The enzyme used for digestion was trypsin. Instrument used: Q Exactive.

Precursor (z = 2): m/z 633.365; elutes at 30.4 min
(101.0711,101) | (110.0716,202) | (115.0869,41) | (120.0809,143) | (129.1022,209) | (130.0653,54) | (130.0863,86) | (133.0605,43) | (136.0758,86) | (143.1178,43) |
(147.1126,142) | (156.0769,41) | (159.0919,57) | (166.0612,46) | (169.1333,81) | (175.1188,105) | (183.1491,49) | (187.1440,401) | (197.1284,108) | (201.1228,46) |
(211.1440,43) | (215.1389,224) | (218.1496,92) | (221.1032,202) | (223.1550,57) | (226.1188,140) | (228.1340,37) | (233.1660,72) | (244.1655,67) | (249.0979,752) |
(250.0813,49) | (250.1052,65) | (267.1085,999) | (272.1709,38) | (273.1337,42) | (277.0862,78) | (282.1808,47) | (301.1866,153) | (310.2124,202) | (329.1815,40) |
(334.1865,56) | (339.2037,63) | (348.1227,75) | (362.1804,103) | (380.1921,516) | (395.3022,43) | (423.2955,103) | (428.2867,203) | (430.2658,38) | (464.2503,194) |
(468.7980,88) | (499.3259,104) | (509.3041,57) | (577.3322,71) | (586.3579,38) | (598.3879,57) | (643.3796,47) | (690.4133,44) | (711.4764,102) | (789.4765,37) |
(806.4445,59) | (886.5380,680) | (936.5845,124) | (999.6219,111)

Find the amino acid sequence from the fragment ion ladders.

Charge 2+ and m/z 633.365 put the neutral mass of the precursor at 1264.715 Da.

The y ions, taken from the C-terminus, build up from water plus a proton (19.018):
y1 147.1126: +128.0948 = K
y2 244.1655: +97.0529 = P
y3 301.1866: +57.0211 = G
y4 464.2503: +163.0637 = Y
y5 577.3322: +113.0819 = L/I
y6 690.4133: +113.0811 = L/I
y8 886.5380: +196.1247 = maybe P + V; order not shown
y9 999.6219: +113.0839 = L/I
Beyond the last y ion, up to the whole peptide (MH+): 266.10 = maybe E + H; order not shown

b-ion ladder, read starting at the N-terminus, from a single proton (1.007):
b2 267.1085: +266.1012 = maybe E + H; order not shown
b3 380.1921: +113.0836 = L/I

Putting the steps together: <266.1012>L<196.1247>LLYGPK. This is not a full sequence. Mass does not tell L from I, so L stands for either.

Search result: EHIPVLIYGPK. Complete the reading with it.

266.1012 = EH (calculated 266.102)
196.1247 = PV (calculated 196.121)
The whole peptide comes to 1264.718 Da, against 1264.715 measured.

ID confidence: confident
Marked peaks: {"110.0716": "imm(H)", "129.1022": "y1-H2O", "130.0863": "y1-NH3", "136.0758": "imm(Y)", "147.1126": "y1", "169.1333": "internal PV-CO", "183.1491": "internal IP-CO", "197.1284": "internal PV", "211.1440": "internal IP", "244.1655": "y2", "249.0979": "b2-H2O", "267.1085": "b2", "301.1866": "y3", "310.2124": "internal IPV", "362.1804": "b3-H2O", "380.1921": "b3", "423.2955": "internal IPVL", "464.2503": "y4", "577.3322": "y5", "586.3579": "internal PVLIY", "643.3796": "internal PVLIYG", "690.4133": "y6", "886.5380": "y8", "999.6219": "y9"}